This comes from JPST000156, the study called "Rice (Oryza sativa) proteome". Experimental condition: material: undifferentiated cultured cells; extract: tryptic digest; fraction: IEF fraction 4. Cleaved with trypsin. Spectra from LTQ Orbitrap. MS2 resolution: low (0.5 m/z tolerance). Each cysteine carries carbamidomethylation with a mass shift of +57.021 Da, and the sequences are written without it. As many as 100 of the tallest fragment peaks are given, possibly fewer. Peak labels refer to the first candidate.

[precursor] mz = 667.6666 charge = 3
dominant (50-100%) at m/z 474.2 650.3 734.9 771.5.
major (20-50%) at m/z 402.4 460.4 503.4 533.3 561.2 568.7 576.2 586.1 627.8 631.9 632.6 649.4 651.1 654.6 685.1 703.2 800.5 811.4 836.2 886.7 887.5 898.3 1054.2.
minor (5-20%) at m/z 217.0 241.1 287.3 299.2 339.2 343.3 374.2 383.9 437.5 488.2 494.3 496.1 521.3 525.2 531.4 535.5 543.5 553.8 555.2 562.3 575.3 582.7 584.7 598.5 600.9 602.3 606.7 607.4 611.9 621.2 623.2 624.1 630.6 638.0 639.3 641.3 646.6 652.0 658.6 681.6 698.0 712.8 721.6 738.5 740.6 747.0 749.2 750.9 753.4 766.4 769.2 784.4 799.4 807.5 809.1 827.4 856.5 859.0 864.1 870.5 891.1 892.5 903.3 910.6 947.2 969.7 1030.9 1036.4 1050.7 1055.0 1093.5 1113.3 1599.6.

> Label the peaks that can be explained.
402.4: y(4)+, 533.3: y(5)+ +M, 703.2: y(7)+ +AV, 474.2: y(9)++ +PF, 584.7: y(11)++ +GY, 627.8: y(12)++ +S, 771.5: y(15)++ +AES, 856.5: y(17)++ +GI, 460.4: b(5)+, 531.4: b(6)+ +A, 1054.2: b(11)+, 576.2: b(12)++ +P, 650.3: b(13)++ +F, 734.9: b(15)++ +AV, 1599.6: b(16)+ +M, 800.5: b(16)++, 1055.0: b(11)+ 13C

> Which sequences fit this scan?
AFAGIAESSGYPFAVMPSAK, very strong

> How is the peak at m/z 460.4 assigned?
m/z: 460.4 | Ion: b(5)+ | Description: the first 5 residues (AFAGI), charge 1+

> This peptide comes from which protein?
Pyruvate decarboxylase 1 (PDC1, Q0DHF6), residues 270 to 289; the same sequence is also encoded elsewhere (other genes: 1).

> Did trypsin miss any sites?
No missed cleavages.

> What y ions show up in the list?
y4, y5, y7, y9, y11, y12, y15 and y17.